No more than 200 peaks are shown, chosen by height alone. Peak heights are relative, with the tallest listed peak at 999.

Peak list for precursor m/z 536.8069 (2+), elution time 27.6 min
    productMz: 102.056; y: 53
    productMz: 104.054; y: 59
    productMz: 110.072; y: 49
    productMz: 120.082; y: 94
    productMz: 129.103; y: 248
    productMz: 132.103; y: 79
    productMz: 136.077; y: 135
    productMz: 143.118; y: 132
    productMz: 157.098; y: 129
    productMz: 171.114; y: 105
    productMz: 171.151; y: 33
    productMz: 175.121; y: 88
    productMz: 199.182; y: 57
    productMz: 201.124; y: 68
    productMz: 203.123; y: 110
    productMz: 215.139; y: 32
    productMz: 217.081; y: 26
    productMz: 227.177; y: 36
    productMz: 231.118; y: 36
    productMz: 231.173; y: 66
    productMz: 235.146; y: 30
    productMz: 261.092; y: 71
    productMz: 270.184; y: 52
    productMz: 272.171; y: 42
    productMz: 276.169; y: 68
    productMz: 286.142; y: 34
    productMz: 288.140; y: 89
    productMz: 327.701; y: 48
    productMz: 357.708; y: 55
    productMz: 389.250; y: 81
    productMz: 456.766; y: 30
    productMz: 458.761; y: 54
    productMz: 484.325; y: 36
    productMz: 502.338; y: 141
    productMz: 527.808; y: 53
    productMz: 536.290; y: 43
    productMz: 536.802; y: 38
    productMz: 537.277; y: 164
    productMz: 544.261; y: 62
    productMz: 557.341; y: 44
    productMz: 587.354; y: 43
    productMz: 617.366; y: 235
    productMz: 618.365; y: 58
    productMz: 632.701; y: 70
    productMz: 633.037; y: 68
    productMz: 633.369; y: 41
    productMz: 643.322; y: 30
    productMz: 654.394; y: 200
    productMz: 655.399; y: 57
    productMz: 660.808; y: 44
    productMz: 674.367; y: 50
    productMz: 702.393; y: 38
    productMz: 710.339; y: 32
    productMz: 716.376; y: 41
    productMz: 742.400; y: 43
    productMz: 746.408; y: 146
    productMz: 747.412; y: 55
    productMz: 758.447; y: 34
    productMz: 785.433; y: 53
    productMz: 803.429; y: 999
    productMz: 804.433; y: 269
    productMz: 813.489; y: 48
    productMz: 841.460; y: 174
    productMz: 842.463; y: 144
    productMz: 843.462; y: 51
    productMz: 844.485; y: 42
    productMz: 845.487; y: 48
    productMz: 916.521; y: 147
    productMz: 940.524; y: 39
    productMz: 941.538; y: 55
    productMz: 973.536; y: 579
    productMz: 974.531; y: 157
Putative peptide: VGLGEDILTR
Match probability: 99%
Formula: C46H81N13O16 | Theoretical neutral mass: 1071.5924 Da | Bonds covered: 9 of 9 | Protein match: Uncharacterized 2Fe-2 and 4Fe-4S clusters-containing protein, contains DUF4445 domain (SAMN02745219_00701, A0A1M6CJC2) | Residues: 167-176 | Precursor neutral mass: 1071.599 Da
Explained peaks:
E immonium	102.056
a2	129.103
int GL-CO	143.118
b2	157.098
int GL	171.114
y1	175.121
int IL-CO	199.182
int LT	215.139
int IL	227.177
b3	270.184
y2	276.169
y3	389.250
y8 2+	458.761
y4-H2O	484.325
y4	502.338
precursor-H2O 2+	527.808
y5	617.366
y5 iso1	618.365
y6	746.408
y6 iso1	747.412
y7	803.429
y7 iso1	804.433
y8	916.521
y9	973.536
y9 iso1	974.531

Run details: The sample material stems from Desulfofundulus sp. TPOSR. The sample: strain: TPOSR (DSM 110707); genome: GCF_011393055.1; material: cells; time: mid-exponential phase. Proteins were cut into peptides with trypsin. For these measurements the instrument was Orbitrap Exploris 480 and fragmentation was done by HCD.